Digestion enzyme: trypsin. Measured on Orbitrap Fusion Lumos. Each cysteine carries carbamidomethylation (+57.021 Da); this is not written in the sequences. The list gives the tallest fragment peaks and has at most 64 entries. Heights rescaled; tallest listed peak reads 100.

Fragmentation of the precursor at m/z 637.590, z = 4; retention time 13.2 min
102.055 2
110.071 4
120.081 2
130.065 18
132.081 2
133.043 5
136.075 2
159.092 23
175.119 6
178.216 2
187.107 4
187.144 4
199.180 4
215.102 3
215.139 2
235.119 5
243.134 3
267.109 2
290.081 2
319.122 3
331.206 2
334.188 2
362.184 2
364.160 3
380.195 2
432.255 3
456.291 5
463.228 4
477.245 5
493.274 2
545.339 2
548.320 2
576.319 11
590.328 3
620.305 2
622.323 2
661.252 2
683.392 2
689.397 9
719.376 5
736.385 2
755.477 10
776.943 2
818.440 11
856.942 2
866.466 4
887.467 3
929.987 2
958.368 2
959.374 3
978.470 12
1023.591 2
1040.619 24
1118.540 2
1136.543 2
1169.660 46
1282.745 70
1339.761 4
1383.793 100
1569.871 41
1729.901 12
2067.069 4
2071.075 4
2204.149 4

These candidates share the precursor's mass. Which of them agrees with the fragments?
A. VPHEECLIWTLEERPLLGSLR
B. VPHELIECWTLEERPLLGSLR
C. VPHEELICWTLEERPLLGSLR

Option: B; peptide: VPHELIECWTLEERPLLGSLR. Per candidate, the matched b and y ions number 13 for A, 17 for B and 15 for C.

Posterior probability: 0.99
Peak annotations: 175.119: y1 | 432.255: y4 | 545.339: y5 | 755.477: y7 | 456.291: y8^2+ | 1040.619: y9 | 1169.660: y10 | 1282.745: y11 | 1383.793: y12 | 1569.871: y13 | 1729.901: y14 | 334.188: b3 | 463.228: b4 | 576.319: b5 | 689.397: b6 | 818.440: b7 | 978.470: b8 | 1023.591: y9-17 | 683.392: y12-18^2+ | 856.942: y14-17^2+ | 548.320: a5 | 187.144: int(TL-28) | 215.139: int(TL) | 235.119: int(PH) | 243.134: int(EL) | 267.109: int(HE) | 290.081: int(EC) | 362.184: int(HEL-18) | 364.160: int(PHE) | 380.195: int(HEL) | 477.245: int(PHEL) | 493.274: int(HELI) | 590.328: int(PHELI) | 719.376: int(PHELIE) | 102.055: imm E | 110.071: imm H | 133.043: imm C(cam) | 159.092: imm W